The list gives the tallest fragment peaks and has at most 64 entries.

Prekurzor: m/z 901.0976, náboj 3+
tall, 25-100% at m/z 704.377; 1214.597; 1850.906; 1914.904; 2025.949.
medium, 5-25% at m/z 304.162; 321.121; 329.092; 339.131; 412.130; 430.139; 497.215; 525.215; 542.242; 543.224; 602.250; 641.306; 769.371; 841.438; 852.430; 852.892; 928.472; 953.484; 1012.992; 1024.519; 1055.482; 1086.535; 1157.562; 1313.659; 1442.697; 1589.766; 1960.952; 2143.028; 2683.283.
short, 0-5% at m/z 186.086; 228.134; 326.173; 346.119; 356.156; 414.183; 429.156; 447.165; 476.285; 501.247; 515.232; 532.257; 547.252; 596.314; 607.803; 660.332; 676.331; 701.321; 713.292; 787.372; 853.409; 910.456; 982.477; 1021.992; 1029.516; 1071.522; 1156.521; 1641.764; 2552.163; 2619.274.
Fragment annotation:
y4 476.285
y5^2 +M 304.162
y6 +P 704.377
y7 +H 841.438
y8 +S 928.472
y9 +T 1029.516
y10 +G 1086.535
y11 +A 1157.562
y12 +G 1214.597
y12^2 607.803
y13 +V 1313.659
y14 +E 1442.697
y15 +M[+15.9949] 1589.766
y16^2 +D 852.892
y18 +PL 1914.904
y19^2 +Q 1021.992
y20^2 +V 1071.522
b2 +QG 186.086
b3 +C[+57.0215] 346.119
b4 +T 447.165
b7 +IVQ 787.372
y8-H2O 910.456
y18-CH4SO 1850.906
y19-NH3 2025.949
y19-H2O^2 1012.992
b3-NH3 329.092
b4-H2O 429.156
b4-NH3 430.139
b5-H2O 542.242
b5-NH3 543.224
b6-H2O 641.306
b7-H2O 769.371
int VQ 228.134
int PLD 326.173
int PLDM[+15.9949]E 602.250
int PLDM[+15.9949]EV 701.321
Top hit: QGC[+57.0215]TIVQPLDM[+15.9949]EVGAGTSHPMTSLR
ID confidence: confident
Other candidates: none close
PTMs: carbamidomethylation on C3 and oxidation on M11
Calculated mass: 2700.2670 Da
Mass error: +1.5 ppm
Share of listed intensity explained: 74%
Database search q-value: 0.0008
Protein match: Glycine--tRNA ligase alpha subunit (glyQ, A0A144S3Z5)
Residues: 23-47
Protein's organism: Enterobacter cloacae
Measured neutral mass: 2700.271 Da

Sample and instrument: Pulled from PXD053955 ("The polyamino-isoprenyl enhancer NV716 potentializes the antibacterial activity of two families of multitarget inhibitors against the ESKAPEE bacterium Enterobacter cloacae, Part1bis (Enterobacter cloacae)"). Origin (species): Enterobacter cloacae. The sample: strain: ATCC 23355; material: cell lysate; extract: streptavidin enrichment of click-labelled proteins. Proteins were cut into peptides with trypsin. The mass spectrometer used for acquisition was Q Exactive Plus. Note that fragments of known charge are reported as if singly charged.